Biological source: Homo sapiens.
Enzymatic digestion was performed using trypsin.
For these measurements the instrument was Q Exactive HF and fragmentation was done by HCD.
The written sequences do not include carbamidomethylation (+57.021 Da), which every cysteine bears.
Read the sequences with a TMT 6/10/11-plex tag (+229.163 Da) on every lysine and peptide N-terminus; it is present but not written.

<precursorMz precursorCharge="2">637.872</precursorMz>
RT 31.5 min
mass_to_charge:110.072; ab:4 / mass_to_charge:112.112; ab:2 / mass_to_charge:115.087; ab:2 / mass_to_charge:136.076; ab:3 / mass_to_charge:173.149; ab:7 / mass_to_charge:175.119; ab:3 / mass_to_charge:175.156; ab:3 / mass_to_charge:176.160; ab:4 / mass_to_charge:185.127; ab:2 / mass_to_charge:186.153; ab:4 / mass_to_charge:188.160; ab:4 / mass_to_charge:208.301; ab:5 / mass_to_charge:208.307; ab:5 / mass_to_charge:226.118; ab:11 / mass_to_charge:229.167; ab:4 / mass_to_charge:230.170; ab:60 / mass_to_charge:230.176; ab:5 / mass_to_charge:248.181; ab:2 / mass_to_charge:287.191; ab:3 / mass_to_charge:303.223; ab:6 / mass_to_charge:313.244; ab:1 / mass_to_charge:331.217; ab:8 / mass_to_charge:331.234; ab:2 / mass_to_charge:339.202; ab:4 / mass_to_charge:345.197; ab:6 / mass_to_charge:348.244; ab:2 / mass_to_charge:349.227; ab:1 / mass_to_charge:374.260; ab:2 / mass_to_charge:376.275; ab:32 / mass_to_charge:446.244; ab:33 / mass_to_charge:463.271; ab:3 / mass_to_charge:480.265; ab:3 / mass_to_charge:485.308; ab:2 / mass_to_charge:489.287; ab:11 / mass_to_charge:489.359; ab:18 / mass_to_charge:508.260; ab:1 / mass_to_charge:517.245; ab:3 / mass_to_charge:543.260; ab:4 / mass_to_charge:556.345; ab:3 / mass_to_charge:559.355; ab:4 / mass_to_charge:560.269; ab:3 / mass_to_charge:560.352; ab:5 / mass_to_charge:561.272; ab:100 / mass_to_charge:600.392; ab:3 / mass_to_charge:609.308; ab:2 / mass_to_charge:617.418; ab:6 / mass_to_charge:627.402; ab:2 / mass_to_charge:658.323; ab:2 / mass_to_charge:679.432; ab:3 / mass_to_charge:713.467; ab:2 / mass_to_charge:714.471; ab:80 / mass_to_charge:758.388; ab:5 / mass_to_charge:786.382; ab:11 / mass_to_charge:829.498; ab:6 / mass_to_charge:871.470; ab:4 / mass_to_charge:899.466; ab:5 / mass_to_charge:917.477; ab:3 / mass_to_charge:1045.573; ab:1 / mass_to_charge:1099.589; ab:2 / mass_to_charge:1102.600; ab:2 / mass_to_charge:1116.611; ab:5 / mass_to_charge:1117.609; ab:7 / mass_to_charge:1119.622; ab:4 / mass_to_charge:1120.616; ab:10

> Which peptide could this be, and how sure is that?
TDDPQIK
Confidence: fairly high
Runners-up: TDDPQLK, very low

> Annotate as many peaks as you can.
internal-PQ = 226.118, cleaved tag = 230.170, a1+ = 303.223, b1+ = 331.217, internal-PQI = 339.202, y4-NH3++ = 349.227, y1+ = 376.275, b2+ = 446.244, y2+ = 489.359, b3-H2O+ = 543.260, b3+ = 561.272, y3-NH3+ = 600.392, y3+ = 617.418, b4+ = 658.323, y4+ = 714.471, a5+ = 758.388, b5+ = 786.382, y5+ = 829.498, a6+ = 871.470, b6+ = 899.466

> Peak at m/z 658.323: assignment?
m/z 658.323: b4+, the first 4 residues (TDDP), charge 1+.

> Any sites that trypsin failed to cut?
Zero missed sites.